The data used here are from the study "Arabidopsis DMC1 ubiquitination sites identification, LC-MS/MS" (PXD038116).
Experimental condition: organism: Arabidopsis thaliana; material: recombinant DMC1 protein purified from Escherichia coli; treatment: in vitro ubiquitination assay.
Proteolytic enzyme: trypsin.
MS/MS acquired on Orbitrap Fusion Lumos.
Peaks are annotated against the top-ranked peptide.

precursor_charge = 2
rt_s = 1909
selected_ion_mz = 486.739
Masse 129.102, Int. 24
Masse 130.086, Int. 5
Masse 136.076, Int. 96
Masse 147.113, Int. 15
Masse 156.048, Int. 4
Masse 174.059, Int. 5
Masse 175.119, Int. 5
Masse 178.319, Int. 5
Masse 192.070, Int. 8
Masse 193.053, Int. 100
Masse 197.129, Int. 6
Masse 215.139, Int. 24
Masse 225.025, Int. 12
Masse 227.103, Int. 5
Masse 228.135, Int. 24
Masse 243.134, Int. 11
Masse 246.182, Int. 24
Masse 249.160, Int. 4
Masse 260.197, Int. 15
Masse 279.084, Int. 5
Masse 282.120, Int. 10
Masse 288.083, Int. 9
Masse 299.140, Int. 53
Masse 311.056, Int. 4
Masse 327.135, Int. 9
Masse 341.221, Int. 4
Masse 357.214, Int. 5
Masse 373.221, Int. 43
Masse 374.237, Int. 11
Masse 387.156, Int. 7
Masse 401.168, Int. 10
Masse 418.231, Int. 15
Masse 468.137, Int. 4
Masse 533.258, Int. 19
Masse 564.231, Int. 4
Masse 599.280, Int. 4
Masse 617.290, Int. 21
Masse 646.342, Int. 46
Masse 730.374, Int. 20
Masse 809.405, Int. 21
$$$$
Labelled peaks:
- immonium Y, 136.076
- a(2)+, 299.140
- y(6)+, 646.342
- y(2)+, 246.182
- y(1)-H2O+, 129.102
- y(7)+, 809.405
- y(5)+, 533.258
- y(4)+, 418.231
- y(1)+, 147.113
- int. IDGD, 401.168
- b(2)+, 327.135
- int. DGD, 288.083
- y(1)-NH3+, 130.086
Sequences that fit:
1. YYIDGDVK, confident, 99%
Modifications: none
Formula: C45H65N9O15
Order taken from the database: G5-D6